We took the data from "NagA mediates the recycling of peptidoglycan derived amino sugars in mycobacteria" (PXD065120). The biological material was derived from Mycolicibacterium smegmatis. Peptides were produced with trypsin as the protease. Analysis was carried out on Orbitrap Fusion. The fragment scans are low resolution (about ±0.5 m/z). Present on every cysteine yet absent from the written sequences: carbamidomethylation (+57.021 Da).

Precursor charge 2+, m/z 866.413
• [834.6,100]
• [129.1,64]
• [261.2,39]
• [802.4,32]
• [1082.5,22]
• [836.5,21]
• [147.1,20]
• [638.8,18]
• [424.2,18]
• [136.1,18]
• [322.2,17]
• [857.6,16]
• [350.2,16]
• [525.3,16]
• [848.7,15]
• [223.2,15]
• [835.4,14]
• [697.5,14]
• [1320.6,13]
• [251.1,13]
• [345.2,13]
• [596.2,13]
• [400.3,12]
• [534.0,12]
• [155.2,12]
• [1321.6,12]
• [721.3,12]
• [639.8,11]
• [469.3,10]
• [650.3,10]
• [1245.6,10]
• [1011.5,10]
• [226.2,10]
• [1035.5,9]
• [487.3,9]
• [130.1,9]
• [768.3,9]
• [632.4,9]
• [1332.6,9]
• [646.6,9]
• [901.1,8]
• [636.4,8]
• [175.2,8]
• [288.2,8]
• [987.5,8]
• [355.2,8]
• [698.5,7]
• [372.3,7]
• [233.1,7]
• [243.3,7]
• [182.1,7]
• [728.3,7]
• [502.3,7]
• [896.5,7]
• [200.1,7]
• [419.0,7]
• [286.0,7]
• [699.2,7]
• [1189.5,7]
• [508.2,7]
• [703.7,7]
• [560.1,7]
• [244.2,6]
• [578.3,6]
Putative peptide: KAAESYADQATATYNK
Reliability: confident
Chemical formula: C74H114N20O28; Bond coverage: 14 of 15; Species: Mycolicibacterium smegmatis
Fragment annotation: y1-H2O (129.1) | imm. Y (136.1) | y1 (147.1) | b2-H2O (182.1) | b2 (200.1) | y2 (261.2) | a4 (372.3) | b4 (400.3) | y3 (424.2) | b5-H2O (469.3) | b5 (487.3) | y4-NH3 (508.2) | y4 (525.3) | y5-H2O (578.3) | y5 (596.2) | b6-H2O (632.4) | b6 (650.3) | y6 (697.5) | y6 13C (698.5) | b7 (721.3) | y7 (768.3) | y15^2 (802.4) | b8 (836.5) | precursor-H2O^2 (857.6) | y8 (896.5) | y9 (1011.5) | b10 (1035.5) | y10 (1082.5) | b12-H2O (1189.5) | y11 (1245.6) | y12 (1332.6)